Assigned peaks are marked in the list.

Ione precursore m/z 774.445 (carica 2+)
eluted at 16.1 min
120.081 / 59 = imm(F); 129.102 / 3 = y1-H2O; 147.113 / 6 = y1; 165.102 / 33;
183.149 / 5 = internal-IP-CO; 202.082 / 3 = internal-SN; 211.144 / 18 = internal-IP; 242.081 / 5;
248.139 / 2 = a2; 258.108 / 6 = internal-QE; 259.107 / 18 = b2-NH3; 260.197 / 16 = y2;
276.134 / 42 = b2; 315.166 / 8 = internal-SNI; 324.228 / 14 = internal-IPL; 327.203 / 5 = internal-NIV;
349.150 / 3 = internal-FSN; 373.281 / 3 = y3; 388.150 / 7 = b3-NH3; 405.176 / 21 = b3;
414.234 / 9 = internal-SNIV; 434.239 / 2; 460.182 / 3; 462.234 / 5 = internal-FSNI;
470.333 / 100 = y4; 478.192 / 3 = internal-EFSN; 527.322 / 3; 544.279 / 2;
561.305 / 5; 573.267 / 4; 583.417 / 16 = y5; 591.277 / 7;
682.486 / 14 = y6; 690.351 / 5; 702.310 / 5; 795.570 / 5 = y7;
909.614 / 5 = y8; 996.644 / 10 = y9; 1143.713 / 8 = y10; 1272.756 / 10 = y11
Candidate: FQEFSNIVIPLIK, 99%
Modifications: none
Matched intensity: 85%

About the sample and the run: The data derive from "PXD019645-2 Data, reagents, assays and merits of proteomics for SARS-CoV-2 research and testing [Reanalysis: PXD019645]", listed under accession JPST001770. The peptides result from digestion with trypsin. Acquired on Orbitrap Fusion Lumos.